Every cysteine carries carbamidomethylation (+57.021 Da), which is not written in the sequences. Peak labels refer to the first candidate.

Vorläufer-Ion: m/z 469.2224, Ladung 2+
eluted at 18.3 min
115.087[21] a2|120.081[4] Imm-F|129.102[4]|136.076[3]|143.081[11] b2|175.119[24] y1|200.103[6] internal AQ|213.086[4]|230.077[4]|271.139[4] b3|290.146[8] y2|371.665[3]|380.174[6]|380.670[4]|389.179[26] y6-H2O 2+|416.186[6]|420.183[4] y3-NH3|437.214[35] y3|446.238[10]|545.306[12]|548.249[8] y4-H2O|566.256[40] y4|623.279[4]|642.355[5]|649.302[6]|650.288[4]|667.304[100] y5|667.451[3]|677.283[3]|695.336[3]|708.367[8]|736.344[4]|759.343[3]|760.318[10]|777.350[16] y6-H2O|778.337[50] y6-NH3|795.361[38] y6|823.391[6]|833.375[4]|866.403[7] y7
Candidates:
1) AAQTEFDR (99%)
Mods: none
Molecular formula: C39H60N12O15
Calculated monoisotopic mass: 936.4301 Da
Matched intensity: 77%
Taxon: Rattus norvegicus
Precursor neutral mass: 936.430 Da
Order not shown by the fragments: none

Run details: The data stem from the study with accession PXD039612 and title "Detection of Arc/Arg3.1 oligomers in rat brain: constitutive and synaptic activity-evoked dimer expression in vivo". Taxonomy: Rattus norvegicus. Proteins were digested with trypsin. Measured on Orbitrap Exploris 480 (HCD).